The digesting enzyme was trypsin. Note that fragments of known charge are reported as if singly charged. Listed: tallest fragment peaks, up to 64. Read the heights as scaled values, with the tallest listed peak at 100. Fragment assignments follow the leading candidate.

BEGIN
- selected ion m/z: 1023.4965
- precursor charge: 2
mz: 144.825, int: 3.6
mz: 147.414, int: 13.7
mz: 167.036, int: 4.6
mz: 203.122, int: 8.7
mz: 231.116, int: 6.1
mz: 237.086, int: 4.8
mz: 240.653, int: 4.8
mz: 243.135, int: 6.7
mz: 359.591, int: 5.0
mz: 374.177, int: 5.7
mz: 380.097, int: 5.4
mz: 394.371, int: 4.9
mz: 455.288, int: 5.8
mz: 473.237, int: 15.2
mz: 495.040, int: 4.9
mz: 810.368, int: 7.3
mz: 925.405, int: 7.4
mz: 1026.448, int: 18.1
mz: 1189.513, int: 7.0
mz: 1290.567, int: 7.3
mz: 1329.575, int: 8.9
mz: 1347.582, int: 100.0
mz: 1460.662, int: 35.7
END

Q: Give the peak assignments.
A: y7 (810.368); y8 (925.405); y9 (1026.448); y10 (1189.513); y11 (1290.567); y12 (1347.582); y13 (1460.662); b2 (231.116); b4 (473.237); y12-H2O (1329.575); a2 (203.122); IE internal (243.135); MIE internal (374.177)

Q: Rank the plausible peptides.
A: VMIELLGTYTDENASYAR 99%

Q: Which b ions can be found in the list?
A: b2 and b4.